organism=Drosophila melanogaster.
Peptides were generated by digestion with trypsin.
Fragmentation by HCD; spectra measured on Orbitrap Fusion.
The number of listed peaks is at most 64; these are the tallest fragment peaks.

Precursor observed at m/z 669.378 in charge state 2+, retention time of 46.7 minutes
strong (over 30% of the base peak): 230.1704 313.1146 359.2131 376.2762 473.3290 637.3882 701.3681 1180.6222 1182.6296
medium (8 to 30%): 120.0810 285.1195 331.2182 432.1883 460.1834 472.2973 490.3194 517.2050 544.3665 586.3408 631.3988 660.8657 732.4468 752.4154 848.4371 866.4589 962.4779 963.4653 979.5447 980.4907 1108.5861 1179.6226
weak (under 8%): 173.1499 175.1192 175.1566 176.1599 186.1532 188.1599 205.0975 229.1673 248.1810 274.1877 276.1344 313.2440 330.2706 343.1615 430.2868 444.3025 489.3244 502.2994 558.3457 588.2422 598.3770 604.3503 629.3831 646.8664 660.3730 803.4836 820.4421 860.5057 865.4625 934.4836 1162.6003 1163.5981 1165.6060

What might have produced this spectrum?
  (tmt)-ELNDFNK(tmt)	99%

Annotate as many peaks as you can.
230.1704 = intact tag | 701.3681 = b4 | 359.2131 = b1 | 637.3882 = y3 | 376.2762 = y1 | 331.2182 = a1 | 490.3194 = y2 | 472.2973 = b2 | 979.5447 = y6 | 866.4589 = y5 | 120.0810 = Imm-F | 586.3408 = b3 | 660.8657 = parent-NH3^2 | 752.4154 = y4 | 848.4371 = b5 | 962.4779 = b6 | 444.3025 = a2 | 660.3730 = parent-H2O^2 | 820.4421 = a5 | 558.3457 = a3 | 934.4836 = a6 | 343.1615 = int LND

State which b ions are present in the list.
b1, b2, b3, b4, b5 and b6.

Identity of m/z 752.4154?
Peak at m/z 752.4154, assigned y4: the last 4 residues (DFNK), charge 1+.